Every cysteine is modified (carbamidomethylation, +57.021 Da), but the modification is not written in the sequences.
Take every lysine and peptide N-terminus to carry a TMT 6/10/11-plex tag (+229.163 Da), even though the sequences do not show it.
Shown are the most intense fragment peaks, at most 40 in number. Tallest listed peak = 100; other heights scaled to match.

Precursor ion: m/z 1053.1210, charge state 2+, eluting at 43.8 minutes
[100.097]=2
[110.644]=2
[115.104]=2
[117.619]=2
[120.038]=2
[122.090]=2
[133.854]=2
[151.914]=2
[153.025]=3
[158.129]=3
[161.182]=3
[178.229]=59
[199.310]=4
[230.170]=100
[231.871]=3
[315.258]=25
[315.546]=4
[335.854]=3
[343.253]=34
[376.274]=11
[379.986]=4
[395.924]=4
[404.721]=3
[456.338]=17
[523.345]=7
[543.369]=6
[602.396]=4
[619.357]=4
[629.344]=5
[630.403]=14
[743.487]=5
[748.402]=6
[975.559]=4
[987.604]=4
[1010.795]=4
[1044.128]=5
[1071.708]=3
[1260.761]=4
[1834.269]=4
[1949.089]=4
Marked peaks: {"376.27": "y1 +K", "619.36": "y3 +EN", "748.40": "y4 +E", "343.25": "b1 +I", "456.34": "b2 +I", "543.37": "b3 +S", "630.40": "b4 +S", "743.49": "b5 +I", "315.26": "a1", "230.17": "tag ion"}
Peptide call: IISSIEQKEENK
Chance of being right: 99%
Mods: only the fixed ones
Calculated mass: 2104.2348 Da
Mass error: -3.5 ppm
Matched intensity: 58%
Bonds covered: 8 of 11
Protein: 14-3-3 protein epsilon (Ywhae, P62260)
Protein's organism: Rattus norvegicus

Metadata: Sampled organism(s): Rattus norvegicus. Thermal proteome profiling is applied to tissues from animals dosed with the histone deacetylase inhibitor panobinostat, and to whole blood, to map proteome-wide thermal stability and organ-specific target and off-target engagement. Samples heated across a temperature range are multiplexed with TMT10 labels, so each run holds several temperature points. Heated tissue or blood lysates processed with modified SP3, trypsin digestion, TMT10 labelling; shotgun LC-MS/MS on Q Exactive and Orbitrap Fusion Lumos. The digesting enzyme was trypsin. Fragmentation = HCD.